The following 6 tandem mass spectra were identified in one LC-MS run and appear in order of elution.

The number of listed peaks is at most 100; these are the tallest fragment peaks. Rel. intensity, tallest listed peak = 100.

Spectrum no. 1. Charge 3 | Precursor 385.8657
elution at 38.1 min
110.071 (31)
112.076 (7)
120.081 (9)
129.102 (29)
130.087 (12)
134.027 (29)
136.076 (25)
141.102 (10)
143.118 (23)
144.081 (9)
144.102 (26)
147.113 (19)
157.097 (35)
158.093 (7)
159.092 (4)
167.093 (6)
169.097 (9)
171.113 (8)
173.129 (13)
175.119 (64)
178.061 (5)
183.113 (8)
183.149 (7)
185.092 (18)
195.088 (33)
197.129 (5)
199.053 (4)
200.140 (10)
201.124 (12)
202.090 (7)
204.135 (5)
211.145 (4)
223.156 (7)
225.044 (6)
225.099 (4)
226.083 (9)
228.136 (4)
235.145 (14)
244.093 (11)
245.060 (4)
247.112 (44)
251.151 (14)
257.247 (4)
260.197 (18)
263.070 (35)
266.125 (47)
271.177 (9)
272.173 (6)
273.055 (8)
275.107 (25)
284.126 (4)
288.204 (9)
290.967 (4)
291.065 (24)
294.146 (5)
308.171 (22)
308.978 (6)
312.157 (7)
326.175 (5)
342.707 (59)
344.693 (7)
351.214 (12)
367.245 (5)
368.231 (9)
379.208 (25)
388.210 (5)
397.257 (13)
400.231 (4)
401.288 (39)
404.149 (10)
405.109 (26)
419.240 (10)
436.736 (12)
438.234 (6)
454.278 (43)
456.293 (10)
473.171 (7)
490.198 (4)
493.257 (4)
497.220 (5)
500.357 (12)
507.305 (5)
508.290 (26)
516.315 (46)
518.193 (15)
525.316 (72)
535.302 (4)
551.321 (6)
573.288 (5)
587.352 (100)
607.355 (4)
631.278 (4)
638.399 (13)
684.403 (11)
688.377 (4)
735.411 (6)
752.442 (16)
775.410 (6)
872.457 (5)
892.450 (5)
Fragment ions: 110.071 (imm. H); 129.102 (y1-H2O); 130.087 (y1-NH3); 147.113 (y1); 247.112 (a2); 260.197 (y2); 266.125 (internal-AGH); 275.107 (b2); 308.171 (internal-GHL); 379.208 (internal-IAGH); 397.257 (y3); 404.149 (b3); 405.109 (internal-C[+58.0055]EN); 454.278 (y4); 490.198 (a4); 508.290 (y5-NH3); 518.193 (b4); 525.316 (y5); 631.278 (b5); 638.399 (y6); 735.411 (y7-NH3); 752.442 (y7)
Peptide call: LC[+58.0055]ENIAGHLK
Assignment confidence: 90%
Probably mixed in: AVIPSHLAYGK, charge 3, m/z 385.89; its peaks: 171.113 (b2); 204.135 (y2); 438.234 (y4); 551.321 (y5); 688.377 (y6); 775.410 (y7); 872.457 (y8)

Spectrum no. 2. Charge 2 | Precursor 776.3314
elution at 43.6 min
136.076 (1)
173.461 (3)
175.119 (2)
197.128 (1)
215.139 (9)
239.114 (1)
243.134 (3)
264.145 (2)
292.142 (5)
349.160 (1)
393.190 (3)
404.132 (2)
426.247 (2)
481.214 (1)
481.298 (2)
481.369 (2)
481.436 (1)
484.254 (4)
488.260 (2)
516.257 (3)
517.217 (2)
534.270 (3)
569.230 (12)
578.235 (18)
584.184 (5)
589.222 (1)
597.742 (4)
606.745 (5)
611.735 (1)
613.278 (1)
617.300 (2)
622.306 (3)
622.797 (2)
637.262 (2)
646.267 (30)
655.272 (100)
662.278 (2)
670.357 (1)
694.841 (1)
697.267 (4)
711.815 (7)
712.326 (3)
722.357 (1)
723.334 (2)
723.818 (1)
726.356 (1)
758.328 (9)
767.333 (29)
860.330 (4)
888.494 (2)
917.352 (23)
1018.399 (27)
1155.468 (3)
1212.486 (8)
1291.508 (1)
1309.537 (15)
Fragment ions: 136.076 (imm. Y); 175.119 (y1); 215.139 (a2); 239.114 (internal-HT); 243.134 (b2); 292.142 (internal-PGH); 393.190 (internal-PGHT); 516.257 (b5-H2O); 534.270 (b5); 569.230 (y9-H2O²⁺); 578.235 (y9²⁺); 584.184 (y4); 597.742 (y10-H2O²⁺); 606.745 (y10²⁺); 613.278 (internal-PGHTGY); 646.267 (y11-H2O²⁺); 655.272 (y11²⁺); 697.267 (y5); 711.815 (y12²⁺); 712.326 (y12²⁺ M+1); 767.333 (prec-H2O²⁺); 860.330 (y6); 917.352 (y7); 1018.399 (y8); 1155.468 (y9); 1212.486 (y10); 1309.537 (y11)
Peptide call: ELPGHTGYLSC[+58.0055]C[+58.0055]R
Assignment confidence: 90%

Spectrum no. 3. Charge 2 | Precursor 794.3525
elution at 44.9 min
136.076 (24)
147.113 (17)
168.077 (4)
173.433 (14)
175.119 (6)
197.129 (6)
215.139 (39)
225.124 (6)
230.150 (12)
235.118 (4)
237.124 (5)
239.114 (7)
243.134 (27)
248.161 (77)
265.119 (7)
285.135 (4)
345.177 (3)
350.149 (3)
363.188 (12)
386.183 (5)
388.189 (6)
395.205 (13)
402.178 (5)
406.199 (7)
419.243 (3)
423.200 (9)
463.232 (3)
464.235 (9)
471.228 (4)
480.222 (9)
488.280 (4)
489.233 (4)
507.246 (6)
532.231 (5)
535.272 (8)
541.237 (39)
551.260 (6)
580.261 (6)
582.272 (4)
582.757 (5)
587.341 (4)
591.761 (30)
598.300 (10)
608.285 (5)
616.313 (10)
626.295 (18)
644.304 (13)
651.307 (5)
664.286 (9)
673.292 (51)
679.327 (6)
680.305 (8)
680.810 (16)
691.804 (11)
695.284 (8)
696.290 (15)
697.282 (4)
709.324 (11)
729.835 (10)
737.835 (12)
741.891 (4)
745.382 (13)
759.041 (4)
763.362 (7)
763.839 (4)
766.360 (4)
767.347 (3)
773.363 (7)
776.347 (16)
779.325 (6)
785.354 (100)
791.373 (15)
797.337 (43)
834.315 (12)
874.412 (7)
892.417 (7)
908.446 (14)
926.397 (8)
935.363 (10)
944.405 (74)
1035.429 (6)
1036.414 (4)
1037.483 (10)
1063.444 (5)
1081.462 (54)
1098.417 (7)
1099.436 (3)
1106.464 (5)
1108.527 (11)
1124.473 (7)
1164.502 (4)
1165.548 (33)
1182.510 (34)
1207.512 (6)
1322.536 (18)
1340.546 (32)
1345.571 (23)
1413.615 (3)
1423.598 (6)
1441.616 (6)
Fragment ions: 136.076 (imm. Y); 147.113 (y1); 215.139 (a2); 225.124 (b2-H2O); 230.150 (y2-H2O); 237.124 (internal-YT-CO); 239.114 (internal-TH); 243.134 (b2); 248.161 (y2); 265.119 (internal-YT); 285.135 (internal-HF); 345.177 (y3-H2O); 363.188 (y3); 386.183 (internal-THF); 388.189 (b3-H2O); 402.178 (internal-YTH); 406.199 (b3); 464.235 (y4); 489.233 (b4-H2O); 507.246 (b4); 532.231 (y9-H2O²⁺); 535.272 (y5); 541.237 (y9²⁺); 582.757 (y10-H2O²⁺); 591.761 (y10²⁺); 616.313 (a5); 626.295 (b5-H2O); 644.304 (b5); 664.286 (y11-H2O²⁺); 673.292 (y11²⁺); 696.290 (y6); 697.282 (y6 M+1); 729.835 (y12²⁺); 773.363 (b6-H2O); 779.325 (y7-H2O); 785.354 (prec-H2O²⁺); 791.373 (b6); 797.337 (y7); 874.412 (b7-H2O); 892.417 (b7); 926.397 (y8-H2O); 944.405 (y8); 1035.429 (b8-H2O); 1063.444 (y9-H2O); 1081.462 (y9); 1106.464 (b9-H2O); 1124.473 (b9); 1164.502 (y10-H2O); 1182.510 (y10); 1207.512 (b10-H2O); 1322.536 (b11-H2O); 1340.546 (b11); 1345.571 (y11); 1423.598 (b12-H2O)
Peptide call: EIYTHFTC[+58.0055]ATDTK
Assignment confidence: 90%

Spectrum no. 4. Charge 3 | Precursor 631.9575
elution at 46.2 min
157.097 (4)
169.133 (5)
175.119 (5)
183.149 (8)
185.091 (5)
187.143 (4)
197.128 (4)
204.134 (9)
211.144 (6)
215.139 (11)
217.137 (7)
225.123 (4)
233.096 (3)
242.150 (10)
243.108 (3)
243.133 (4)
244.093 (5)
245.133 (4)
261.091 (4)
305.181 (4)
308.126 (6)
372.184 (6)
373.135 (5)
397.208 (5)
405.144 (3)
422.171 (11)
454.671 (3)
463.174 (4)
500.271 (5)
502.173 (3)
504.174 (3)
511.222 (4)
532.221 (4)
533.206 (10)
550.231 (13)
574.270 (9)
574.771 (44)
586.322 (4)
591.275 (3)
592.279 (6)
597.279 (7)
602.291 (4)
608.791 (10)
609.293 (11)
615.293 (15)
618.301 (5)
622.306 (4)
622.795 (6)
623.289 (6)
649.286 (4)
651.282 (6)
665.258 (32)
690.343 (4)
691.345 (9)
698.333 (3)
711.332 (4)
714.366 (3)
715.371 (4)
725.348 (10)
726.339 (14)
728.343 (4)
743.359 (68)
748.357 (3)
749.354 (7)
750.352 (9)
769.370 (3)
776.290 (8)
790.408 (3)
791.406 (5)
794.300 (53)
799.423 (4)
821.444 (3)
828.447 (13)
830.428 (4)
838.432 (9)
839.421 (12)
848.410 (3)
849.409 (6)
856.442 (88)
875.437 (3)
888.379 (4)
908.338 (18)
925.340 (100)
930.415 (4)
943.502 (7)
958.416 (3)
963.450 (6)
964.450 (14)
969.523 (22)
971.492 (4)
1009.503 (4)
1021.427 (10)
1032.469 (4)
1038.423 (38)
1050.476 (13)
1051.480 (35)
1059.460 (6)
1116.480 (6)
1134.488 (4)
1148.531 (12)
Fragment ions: 215.139 (internal-LE-CO); 217.137 (internal-IM-CO); 225.123 (internal-LE-H2O); 233.096 (internal-ME-CO); 242.150 (internal-QI); 243.108 (internal-QN); 243.133 (internal-LE); 244.093 (internal-DQ); 245.133 (internal-IM); 261.091 (internal-ME); 308.126 (y2); 372.184 (b6²⁺); 373.135 (internal-EDQ); 405.144 (y3-NH3); 422.171 (y3); 463.174 (y7²⁺); 500.271 (b4); 502.173 (internal-EEDQ); 504.174 (internal-MEDQ); 532.221 (y4-H2O); 533.206 (y4-NH3); 550.231 (y4); 615.293 (b5); 665.258 (y5); 715.371 (a6); 725.348 (b6-H2O); 726.339 (b6-NH3); 728.343 (b12-NH3²⁺); 743.359 (b6); 776.290 (y6-H2O); 794.300 (y6); 828.447 (a7); 838.432 (b7-H2O); 839.421 (b7-NH3); 856.442 (b7); 925.340 (y7); 969.523 (b8); 1038.423 (y8); 1134.488 (y9-NH3)
Peptide call: KLEEDQIIMEDQNC[+58.0055]K
Assignment confidence: 90%
Protein match: Myosin-9 (Myh9, Q8VDD5)

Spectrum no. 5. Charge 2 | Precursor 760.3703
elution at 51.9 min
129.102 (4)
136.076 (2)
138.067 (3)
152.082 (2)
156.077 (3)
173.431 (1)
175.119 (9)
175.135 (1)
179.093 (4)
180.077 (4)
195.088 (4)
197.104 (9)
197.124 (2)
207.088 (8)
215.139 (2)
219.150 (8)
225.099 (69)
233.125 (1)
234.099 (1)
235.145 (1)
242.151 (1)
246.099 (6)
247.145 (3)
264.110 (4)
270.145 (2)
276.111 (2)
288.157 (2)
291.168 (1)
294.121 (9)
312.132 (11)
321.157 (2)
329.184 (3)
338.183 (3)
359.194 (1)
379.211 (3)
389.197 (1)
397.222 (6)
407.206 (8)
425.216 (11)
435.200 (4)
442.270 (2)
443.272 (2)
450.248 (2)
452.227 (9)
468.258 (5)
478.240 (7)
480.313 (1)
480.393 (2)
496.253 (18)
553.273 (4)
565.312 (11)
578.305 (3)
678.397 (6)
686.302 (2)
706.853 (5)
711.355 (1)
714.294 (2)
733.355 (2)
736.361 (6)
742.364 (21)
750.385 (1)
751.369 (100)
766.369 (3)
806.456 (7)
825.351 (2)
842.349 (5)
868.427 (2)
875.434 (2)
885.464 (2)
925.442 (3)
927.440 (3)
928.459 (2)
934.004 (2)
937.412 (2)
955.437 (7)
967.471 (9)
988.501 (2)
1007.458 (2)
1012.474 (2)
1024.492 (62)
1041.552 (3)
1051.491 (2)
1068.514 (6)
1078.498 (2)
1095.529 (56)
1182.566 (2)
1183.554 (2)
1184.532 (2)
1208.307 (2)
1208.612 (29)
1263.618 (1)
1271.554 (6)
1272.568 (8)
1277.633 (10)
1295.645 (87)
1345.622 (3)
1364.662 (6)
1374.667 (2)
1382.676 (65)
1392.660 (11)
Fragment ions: 136.076 (imm. Y); 175.119 (y1); 197.104 (a2); 207.088 (b2-H2O); 225.099 (b2); 242.151 (internal-QI); 270.145 (internal-SSL-H2O); 288.157 (internal-SSL); 294.121 (b3-H2O); 312.132 (b3); 321.157 (y2-NH3); 329.184 (internal-SLAG); 338.183 (y2); 359.194 (internal-SSLA); 397.222 (a4); 407.206 (b4-H2O); 425.216 (b4); 435.200 (y3-NH3); 452.227 (y3); 468.258 (a5); 478.240 (b5-H2O); 496.253 (b5); 553.273 (b6); 565.312 (y4); 678.397 (y5); 686.302 (a7); 714.294 (b7); 751.369 (prec-H2O²⁺); 806.456 (y6); 842.349 (b8); 927.440 (a9); 955.437 (b9); 967.471 (y7); 1007.458 (y8-NH3); 1024.492 (y8); 1051.491 (b10-NH3); 1068.514 (b10); 1078.498 (y9-NH3); 1095.529 (y9); 1182.566 (b11); 1183.554 (b11 M+1); 1208.612 (y10); 1277.633 (y11-H2O); 1295.645 (y11); 1345.622 (b12); 1364.662 (y12-H2O); 1382.676 (y12)
Peptide call: HSSLAGC[+58.0055]QIINYR
Assignment confidence: 90%

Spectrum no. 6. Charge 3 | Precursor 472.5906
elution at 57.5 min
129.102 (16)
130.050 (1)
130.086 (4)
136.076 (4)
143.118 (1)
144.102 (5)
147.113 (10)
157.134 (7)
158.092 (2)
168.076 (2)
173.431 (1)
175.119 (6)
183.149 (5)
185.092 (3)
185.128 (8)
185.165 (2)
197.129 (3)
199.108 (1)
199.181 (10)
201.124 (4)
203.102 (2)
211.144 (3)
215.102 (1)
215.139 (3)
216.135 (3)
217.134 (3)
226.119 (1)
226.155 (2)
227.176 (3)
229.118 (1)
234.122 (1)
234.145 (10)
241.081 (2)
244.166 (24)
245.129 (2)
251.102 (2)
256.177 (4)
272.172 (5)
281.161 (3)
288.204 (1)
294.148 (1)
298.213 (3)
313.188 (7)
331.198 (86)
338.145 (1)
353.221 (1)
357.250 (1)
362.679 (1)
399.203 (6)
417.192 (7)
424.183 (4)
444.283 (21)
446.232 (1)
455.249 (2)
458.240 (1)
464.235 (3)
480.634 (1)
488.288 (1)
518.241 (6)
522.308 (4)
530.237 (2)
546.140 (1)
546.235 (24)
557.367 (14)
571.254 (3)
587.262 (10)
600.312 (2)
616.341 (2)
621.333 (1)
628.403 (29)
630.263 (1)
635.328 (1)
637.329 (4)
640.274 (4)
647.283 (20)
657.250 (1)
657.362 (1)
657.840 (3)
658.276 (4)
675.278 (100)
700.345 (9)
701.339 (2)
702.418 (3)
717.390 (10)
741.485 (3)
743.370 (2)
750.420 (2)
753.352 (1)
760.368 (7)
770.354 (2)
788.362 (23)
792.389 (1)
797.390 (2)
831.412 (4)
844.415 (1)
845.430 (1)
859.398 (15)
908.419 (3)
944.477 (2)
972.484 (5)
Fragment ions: 129.102 (y1-H2O); 130.086 (y1-NH3); 147.113 (y1); 157.134 (internal-IA-CO); 183.149 (internal-IP-CO); 185.092 (internal-PS); 185.128 (internal-IA); 199.181 (internal-II-CO); 211.144 (internal-IP); 216.135 (y2-H2O); 227.176 (internal-II); 234.145 (y2); 256.177 (b2); 298.213 (internal-IAI); 313.188 (y3-H2O); 331.198 (y3); 338.145 (b5²⁺); 417.192 (b3); 444.283 (y4); 518.241 (a4); 546.235 (b4); 557.367 (y5); 621.333 (y11-H2O²⁺); 628.403 (y6); 635.328 (b11²⁺); 647.283 (a5); 675.278 (b5); 741.485 (y7); 760.368 (a6); 770.354 (b6-H2O); 788.362 (b6); 831.412 (a7); 859.398 (b7); 944.477 (a8); 972.484 (b8)
Peptide call: RVC[+58.0055]EEIAIIPSK
Assignment confidence: 90%
Protein match: Small ribosomal subunit protein eS17 (Rps17, P63276)

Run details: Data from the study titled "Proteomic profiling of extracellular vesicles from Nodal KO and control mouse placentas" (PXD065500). Sampled organism(s): Mus musculus. Sample details: material: placental extracellular vesicles; time: embryonic day 10.5; extract: size exclusion chromatography EVs, gel band. enzyme=trypsin. MS used: Orbitrap Fusion.